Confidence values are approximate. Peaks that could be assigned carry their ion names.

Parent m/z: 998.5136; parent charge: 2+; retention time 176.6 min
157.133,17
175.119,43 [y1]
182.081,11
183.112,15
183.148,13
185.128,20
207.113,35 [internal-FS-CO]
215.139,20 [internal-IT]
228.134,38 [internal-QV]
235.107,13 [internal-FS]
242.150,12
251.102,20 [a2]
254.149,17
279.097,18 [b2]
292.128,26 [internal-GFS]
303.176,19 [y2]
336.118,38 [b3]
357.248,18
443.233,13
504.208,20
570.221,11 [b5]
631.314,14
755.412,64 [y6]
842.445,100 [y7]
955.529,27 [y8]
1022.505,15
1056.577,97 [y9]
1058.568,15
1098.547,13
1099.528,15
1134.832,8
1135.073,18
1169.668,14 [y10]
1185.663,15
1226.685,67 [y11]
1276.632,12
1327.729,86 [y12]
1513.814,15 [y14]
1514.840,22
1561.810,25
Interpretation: DYGFSVTGITISPQQVQR
Confidence: secure
PTMs: none
Theoretical neutral mass: 1995.0062 Da
Precursor error: +3.3 ppm
Observed mass: 1995.013 Da
Order not fixed by the main ion series: D1-Y2, P13-V16

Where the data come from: Experimental condition: organism: cyanobacterial consortium (Candidatus Phormidium alkaliphilum with heterotrophic bacteria); material: cell pellet; treatment: 13C-bicarbonate (2% 13C); setting: stirred photobioreactor, 16:8 h light:dark. Digestion was done with trypsin. Instrument: Q Exactive (fragmentation by HCD).